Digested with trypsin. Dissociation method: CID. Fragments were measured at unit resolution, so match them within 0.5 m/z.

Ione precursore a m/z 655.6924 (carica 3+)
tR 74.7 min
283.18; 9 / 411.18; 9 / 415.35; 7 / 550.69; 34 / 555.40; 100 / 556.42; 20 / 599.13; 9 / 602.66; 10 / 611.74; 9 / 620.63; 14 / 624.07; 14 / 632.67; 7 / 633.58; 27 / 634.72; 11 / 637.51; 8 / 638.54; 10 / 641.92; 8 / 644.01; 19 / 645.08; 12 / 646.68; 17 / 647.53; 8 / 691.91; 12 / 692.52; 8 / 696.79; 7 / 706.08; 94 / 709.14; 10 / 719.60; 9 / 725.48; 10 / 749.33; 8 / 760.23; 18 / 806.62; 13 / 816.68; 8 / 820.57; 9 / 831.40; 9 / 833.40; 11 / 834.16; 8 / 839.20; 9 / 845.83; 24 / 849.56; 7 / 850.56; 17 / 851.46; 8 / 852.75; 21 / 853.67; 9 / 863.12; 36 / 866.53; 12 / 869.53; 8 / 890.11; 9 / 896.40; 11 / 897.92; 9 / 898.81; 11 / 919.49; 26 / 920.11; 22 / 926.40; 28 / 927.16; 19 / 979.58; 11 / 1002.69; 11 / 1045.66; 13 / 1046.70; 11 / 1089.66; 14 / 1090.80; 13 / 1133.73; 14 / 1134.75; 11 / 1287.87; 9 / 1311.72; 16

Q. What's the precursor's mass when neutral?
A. 1964.055 Da [(m/z − 1.00728) × 3].

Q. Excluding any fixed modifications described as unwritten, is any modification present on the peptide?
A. Reportable modification: yes; oxidation on M12.

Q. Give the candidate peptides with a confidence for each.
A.
- LGYTNLGFLGGM(+15.99)AVPAVIR | 99%

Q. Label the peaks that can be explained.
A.
555.40: y5+
725.48: y7+
550.69: y11++
624.07: y12++
709.14: y14++
816.68: y16++
897.92: y17++
719.60: b7+
866.53: b8+
979.58: b9+
1311.72: b13+
706.08: b14++
896.40: b18++
637.51: y6-NH3+
849.56: b8-NH3+
696.79: b14-H2O++
556.42: y5+ 13C

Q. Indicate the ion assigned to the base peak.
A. The peak at m/z 555.40 is the ion y5+, which here means the last 5 residues (PAVIR), charge 1+.

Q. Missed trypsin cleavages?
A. None present.

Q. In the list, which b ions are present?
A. b7, b8, b9, b13, b14 and b18.

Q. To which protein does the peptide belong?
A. Basic membrane protein A (SAMN02745229_00491, A0A1M5T516, Butyrivibrio fibrisolvens), residues 206 to 224.